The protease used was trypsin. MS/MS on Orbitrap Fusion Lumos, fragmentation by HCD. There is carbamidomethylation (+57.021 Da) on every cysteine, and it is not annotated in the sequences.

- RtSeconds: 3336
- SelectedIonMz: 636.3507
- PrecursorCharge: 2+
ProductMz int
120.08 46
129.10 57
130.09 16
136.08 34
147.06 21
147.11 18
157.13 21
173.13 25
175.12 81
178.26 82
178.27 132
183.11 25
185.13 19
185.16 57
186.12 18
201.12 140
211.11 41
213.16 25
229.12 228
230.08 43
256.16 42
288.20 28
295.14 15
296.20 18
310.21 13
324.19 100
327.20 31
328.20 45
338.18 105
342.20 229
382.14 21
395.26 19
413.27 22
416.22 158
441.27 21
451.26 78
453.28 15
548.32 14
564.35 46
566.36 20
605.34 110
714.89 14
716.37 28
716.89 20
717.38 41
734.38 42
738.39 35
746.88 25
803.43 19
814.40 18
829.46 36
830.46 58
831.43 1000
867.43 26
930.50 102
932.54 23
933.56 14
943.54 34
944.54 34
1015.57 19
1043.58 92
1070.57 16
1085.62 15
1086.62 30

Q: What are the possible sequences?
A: EVLVPEGPLYR
Posterior probability: 99%

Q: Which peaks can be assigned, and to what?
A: 175.12 y(1), 338.18 y(2), 451.26 y(3), 548.32 y(4), 605.34 y(5), 734.38 y(6), 831.43 y(7), 416.22 y(7)++, 930.50 y(8), 1043.58 y(9), 229.12 b(2), 342.20 b(3), 441.27 b(4), 716.37 y(6)-H2O, 814.40 y(7)-NH3, 211.11 b(2)-H2O, 324.19 b(3)-H2O, 803.43 b(8)-H2O, 201.12 a(2), 413.27 a(4), 185.16 int VL-CO, 213.16 int VL, 310.21 int LVP, 136.08 imm(Y)

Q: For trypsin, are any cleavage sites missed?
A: Count: 0.